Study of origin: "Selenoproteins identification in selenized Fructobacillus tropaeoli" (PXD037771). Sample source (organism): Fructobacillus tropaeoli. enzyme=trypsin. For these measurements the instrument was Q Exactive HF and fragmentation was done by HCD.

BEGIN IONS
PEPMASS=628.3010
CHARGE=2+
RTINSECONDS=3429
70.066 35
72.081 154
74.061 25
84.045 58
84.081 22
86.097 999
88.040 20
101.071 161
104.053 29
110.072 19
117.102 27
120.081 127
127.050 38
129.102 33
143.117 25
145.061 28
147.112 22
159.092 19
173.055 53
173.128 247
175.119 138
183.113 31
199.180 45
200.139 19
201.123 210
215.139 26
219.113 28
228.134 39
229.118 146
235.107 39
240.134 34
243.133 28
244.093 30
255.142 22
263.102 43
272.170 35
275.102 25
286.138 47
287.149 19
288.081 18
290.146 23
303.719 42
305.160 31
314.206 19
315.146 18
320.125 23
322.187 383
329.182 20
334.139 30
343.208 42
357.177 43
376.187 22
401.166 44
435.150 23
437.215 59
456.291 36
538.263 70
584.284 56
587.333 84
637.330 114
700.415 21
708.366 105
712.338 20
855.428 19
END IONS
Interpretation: GDLDFAVTDFR
Confidence: confident
Alternative assignments: none
Modified residues: none | Formula: C56H82N14O19 | Intensity explained: 60% | From protein: tRNA (guanine-N(1)-)-methyltransferase (trmD, A0ABM9MP63) | Residues: 36-46 | Species: Fructobacillus tropaeoli | Neutral mass: 1254.587 Da
Peak annotations:
| m/z | ion |
|---|---|
| 72.08 | immonium V |
| 74.06 | immonium T |
| 86.10 | immonium L/I |
| 88.04 | immonium D |
| 120.08 | immonium F |
| 145.06 | a2 |
| 173.06 | b2 |
| 175.12 | y1 |
| 219.11 | int FA |
| 229.12 | int DL |
| 235.11 | int DF-CO |
| 263.10 | int DF |
| 286.14 | b3 |
| 305.16 | y2-NH3 |
| 322.19 | y2 |
| 334.14 | int DFA |
| 376.19 | int LDF |
| 401.17 | b4 |
| 437.22 | y3 |
| 538.26 | y4 |
| 637.33 | y5 |
| 708.37 | y6 |
| 855.43 | y7 |
Probable co-eluting peptide: TVLENIMLAPR (2+), giving b2 201.12, y2 272.17, b3 314.21, y3 343.21, y4 456.29, y5 587.33, y6 700.42